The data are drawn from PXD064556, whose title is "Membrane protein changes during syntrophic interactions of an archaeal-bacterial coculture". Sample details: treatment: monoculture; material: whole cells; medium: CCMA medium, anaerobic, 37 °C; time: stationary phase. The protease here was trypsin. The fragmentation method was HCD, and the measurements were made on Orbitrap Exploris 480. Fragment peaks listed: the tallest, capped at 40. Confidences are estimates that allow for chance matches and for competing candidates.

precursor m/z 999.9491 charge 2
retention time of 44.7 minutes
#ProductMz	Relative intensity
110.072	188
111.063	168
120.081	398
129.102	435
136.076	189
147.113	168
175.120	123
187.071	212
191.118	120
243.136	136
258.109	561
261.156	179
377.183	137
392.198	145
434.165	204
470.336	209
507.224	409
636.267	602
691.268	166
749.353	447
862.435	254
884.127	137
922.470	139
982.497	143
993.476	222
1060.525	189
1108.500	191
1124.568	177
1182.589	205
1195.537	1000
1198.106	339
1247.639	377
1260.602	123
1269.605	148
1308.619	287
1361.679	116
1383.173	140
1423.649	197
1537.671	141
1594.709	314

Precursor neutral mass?
1997.884 Da, calculated as (m/z − 1.00728) × 2.

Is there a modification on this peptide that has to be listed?
The answer is no.

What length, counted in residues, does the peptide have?
Length: 18 residues.

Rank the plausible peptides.
ADAFGNDISDMLIEDMNK
Conf.: very high, 99%
Alternative assignments: none in contention

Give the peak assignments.
  1195.537 y10+
  636.267 y5+
  258.109 b3+
  749.353 y6+
  129.102 y1-H2O+
  507.224 y4+
  120.081 imm(F)
  1594.709 y14+
  1308.619 y11+
  862.435 y7+
  993.476 y8+
  187.071 b2+
  434.165 int. FGND
  1423.649 y12+
  1108.500 y9+
  261.156 y2+
  147.113 y1+
  691.268 b7+
  392.198 y3+
  243.136 int. IE

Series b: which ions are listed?
b2, b3 and b7.

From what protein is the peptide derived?
RNA 2'-O-methyl modification protein (NOP5/NOP56) (MMP0596, Q6LZM8, Methanococcus maripaludis), residues 340 to 357.

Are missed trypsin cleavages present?
The peptide contains none.

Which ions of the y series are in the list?
y1, y2, y3, y4, y5, y6, y7, y8, y9, y10, y11, y12 and y14.